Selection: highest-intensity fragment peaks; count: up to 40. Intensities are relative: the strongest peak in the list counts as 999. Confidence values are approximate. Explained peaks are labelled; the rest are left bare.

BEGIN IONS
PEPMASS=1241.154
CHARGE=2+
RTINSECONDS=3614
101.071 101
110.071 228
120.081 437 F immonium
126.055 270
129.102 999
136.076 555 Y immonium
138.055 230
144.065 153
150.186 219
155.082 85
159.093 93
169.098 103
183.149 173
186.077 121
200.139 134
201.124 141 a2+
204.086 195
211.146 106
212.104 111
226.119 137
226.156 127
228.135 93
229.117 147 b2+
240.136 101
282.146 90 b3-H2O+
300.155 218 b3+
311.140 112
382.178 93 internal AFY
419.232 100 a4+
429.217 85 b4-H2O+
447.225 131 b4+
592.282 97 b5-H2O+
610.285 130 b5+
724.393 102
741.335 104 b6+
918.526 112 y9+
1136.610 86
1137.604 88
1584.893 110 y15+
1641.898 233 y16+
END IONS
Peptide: EVAFYMVGPIEEVVAKAETLAKS
Match confidence: strong
Bond coverage: 8 of 22; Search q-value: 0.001; Protein's organism: Diaphorina citri; Measured neutral mass: 2480.293 Da

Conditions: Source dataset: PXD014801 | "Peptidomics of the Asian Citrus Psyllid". The sample comes from Diaphorina citri. Protease treatment was omitted before the peptides were measured. Tandem mass spectra were obtained on Orbitrap Fusion Lumos.